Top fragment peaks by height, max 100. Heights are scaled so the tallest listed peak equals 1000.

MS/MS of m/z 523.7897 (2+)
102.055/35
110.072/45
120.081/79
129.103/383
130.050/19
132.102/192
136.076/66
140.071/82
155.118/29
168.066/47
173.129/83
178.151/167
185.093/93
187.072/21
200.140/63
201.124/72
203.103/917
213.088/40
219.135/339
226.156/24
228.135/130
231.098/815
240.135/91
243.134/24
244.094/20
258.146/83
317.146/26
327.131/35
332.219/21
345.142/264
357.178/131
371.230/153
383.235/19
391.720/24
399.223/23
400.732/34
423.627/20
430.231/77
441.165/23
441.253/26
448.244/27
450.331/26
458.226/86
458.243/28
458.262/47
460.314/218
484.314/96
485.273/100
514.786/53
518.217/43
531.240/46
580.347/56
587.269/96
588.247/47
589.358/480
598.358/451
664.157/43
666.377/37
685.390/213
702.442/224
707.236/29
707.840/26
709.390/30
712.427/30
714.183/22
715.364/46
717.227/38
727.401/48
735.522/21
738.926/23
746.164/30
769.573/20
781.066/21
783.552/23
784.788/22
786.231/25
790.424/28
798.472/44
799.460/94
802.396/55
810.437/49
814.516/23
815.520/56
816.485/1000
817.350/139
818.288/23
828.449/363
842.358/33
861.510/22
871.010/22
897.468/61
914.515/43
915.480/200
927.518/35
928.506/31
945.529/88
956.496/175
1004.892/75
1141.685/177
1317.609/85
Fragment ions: y1 132.10, y2 219.14, y3 332.22, y4 460.31, y5 589.36, y6 702.44, y7 816.49, y8 945.53, b2 231.10, b3 345.14, b4 458.23, b5 587.27, b6 715.36, b7 828.45, b8 915.48, b8^2 458.24, y2-H2O 201.12, y7-H2O 798.47, y7-NH3 799.46, y8-H2O 927.52, y8-NH3 928.51, b2-H2O 213.09, b3-H2O 327.13, b7-H2O 810.44, b8-H2O 897.47, a2 203.10, a3 317.15, a4 430.23, precursor-H2O^2 514.79, internal NL-CO 200.14, internal NL 228.14, internal EK-H2O 240.14, internal LE 243.13, internal EN 244.09, internal EK 258.15, internal ENL 357.18, internal LEK 371.23, internal EKIS 458.26, internal LEKI 484.31, internal NLEK 485.27, immonium E 102.06
Candidate: TENLEKISI (prob. 99%)
Mods: none | Calculated monoisotopic mass: 1045.5655 Da | Intensity explained: 66% | Measured neutral mass: 1045.565 Da | Order taken from the database: none

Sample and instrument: Sample: Homo sapiens. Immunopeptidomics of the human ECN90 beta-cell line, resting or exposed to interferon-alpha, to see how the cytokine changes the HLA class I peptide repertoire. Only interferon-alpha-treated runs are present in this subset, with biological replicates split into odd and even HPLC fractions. Sample conditions: strain: ECN90 beta-cell line; material: pancreatic beta cells; treatment: interferon-alpha; fraction: even HPLC fractions pool. Proteolytic digestion was not part of the sample preparation. The data come from Q Exactive HF.